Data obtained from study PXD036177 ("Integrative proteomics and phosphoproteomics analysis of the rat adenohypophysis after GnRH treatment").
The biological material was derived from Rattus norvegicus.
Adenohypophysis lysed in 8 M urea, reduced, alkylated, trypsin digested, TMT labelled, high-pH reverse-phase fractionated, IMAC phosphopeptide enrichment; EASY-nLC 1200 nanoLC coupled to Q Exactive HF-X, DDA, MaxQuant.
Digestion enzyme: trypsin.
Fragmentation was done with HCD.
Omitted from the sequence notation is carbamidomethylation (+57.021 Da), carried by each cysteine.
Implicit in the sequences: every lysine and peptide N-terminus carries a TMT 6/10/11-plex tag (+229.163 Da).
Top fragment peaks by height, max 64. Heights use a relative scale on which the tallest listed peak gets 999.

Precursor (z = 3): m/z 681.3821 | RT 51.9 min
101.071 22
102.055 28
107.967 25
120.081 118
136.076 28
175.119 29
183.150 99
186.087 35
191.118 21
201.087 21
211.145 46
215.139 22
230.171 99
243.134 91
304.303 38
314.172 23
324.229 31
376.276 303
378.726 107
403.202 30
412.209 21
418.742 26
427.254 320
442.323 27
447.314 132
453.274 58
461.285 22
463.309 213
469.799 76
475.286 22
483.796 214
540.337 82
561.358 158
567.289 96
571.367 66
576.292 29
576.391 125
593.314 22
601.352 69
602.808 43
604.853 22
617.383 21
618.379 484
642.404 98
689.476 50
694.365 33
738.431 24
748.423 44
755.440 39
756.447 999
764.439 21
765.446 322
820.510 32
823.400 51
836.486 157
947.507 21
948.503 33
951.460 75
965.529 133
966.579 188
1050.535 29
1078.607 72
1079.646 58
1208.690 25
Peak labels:
101.071  immonium Q
102.055  immonium E
120.081  immonium F
230.171  cleaved tag
376.276  y1
463.309  y2
576.292  b3-NH3
576.391  y3
593.314  b3
689.476  y4
694.365  b4
820.510  y5
823.400  b5
951.460  b6
1050.535  b7
Peptide matches:
* N(+0.98)FTTEQVTAMLLSK (high)
Chemical formula: C85[13C]8H154N18[15N]2O28S | Monoisotopic mass: 2041.1171 Da | Explained intensity: 20% | Bond coverage: 10 of 13 | Source protein: Heat shock 70 kDa protein 4 (Hspa4, O88600) | Location: 111-124 | Precursor neutral mass: 2041.124 Da | Order not fixed by the main ion series: N1-T3, T8-A9